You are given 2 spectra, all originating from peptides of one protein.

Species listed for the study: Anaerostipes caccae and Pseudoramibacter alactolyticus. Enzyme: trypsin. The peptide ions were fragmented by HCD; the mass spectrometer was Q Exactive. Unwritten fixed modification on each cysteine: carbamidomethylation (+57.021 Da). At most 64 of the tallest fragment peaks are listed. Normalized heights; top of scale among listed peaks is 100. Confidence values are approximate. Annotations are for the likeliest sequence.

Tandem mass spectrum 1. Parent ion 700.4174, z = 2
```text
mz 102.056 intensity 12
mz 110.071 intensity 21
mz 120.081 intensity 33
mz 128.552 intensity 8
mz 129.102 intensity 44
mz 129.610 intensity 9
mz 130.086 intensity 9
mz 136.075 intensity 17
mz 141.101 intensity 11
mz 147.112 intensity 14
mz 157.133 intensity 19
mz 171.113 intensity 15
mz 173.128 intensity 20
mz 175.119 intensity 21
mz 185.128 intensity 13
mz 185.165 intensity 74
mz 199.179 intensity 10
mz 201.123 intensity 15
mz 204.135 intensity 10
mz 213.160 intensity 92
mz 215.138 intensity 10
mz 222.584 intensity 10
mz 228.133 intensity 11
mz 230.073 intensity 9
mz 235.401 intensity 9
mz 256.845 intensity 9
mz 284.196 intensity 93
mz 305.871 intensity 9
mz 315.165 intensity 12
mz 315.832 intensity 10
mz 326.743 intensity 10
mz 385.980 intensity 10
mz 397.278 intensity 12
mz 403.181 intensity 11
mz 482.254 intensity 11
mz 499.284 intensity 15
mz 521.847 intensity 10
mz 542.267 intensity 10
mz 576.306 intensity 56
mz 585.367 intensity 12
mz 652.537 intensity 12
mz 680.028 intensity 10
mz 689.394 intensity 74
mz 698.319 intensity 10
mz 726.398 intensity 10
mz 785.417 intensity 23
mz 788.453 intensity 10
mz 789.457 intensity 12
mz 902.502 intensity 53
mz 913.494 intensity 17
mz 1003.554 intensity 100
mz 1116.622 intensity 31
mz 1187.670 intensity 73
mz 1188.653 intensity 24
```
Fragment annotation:
* 175.119 = y1
* 576.306 = y6
* 689.394 = y7
* 788.453 = y8
* 902.502 = y9
* 1003.554 = y10
* 1116.622 = y11
* 1187.670 = y12
* 213.160 = b2
* 284.196 = b3
* 397.278 = b4
* 185.165 = a2
* 157.133 = AI-28 internal
* 171.113 = VA internal
* 185.128 = AI internal
* 215.138 = IT internal
* 315.165 = TNV internal
Sequence: IVAITNVIGSSVAR (0.99)

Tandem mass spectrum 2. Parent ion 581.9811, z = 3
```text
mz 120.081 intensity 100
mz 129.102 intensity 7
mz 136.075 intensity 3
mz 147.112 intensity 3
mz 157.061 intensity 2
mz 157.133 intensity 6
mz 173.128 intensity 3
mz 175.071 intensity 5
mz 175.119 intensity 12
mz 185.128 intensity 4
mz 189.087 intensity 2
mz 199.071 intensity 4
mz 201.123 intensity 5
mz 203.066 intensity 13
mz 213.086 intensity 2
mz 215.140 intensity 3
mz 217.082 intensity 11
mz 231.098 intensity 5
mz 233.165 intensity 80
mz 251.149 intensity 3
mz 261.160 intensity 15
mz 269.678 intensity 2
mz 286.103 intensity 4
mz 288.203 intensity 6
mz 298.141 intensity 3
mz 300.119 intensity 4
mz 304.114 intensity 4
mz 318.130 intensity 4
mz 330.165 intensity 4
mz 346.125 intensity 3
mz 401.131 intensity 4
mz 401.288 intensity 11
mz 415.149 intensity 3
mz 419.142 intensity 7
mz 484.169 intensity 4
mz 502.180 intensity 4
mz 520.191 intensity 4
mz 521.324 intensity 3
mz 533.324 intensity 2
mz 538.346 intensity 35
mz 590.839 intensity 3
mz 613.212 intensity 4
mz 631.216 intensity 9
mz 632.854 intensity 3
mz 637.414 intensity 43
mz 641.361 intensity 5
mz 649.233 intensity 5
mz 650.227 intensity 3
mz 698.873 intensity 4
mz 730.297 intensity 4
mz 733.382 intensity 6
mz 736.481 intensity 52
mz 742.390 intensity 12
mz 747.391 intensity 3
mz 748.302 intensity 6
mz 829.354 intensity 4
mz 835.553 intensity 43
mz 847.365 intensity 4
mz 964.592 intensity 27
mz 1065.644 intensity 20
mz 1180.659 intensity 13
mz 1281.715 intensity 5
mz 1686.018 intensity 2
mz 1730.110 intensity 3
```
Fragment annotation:
* 175.119 = y1
* 288.203 = y2
* 401.288 = y3
* 538.346 = y4
* 269.678 = y4(2+)
* 637.414 = y5
* 736.481 = y6
* 835.553 = y7
* 964.592 = y8
* 1065.644 = y9
* 533.324 = y9(2+)
* 1180.659 = y10
* 590.839 = y10(2+)
* 1281.715 = y11
* 641.361 = y11(2+)
* 698.873 = y12(2+)
* 742.390 = y13(2+)
* 261.160 = b2
* 521.324 = y4-17
* 632.854 = y11-17(2+)
* 733.382 = y13-18(2+)
* 233.165 = a2
* 173.128 = LS-28 internal
* 175.071 = SD-28 internal
* 189.087 = DT-28 internal
* 199.071 = DT-18 internal
* 201.123 = LS internal
* 203.066 = SD internal
* 213.086 = TE-18 internal
* 217.082 = DT internal
* 231.098 = TE internal
* 251.149 = HL internal
* 286.103 = SDT-18 internal
* 300.119 = TDT-18 internal
* 304.114 = SDT internal
* 318.130 = TDT internal
* 330.165 = TEV internal
* 346.125 = DTE internal
* 419.142 = SDTD internal
* 120.081 = imm(F)
Sequence: FLSDTDTEVVVHLIR (0.99)

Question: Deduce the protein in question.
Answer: Glutamine--fructose-6-phosphate aminotransferase [isomerizing] (glmS, E6MEZ2, Pseudoramibacter alactolyticus).

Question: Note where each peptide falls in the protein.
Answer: FLSDTDTEVVVHLIR (120-134), IVAITNVIGSSVAR (368-381).

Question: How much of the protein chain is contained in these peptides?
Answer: 29 of 607 residues, which is 5%.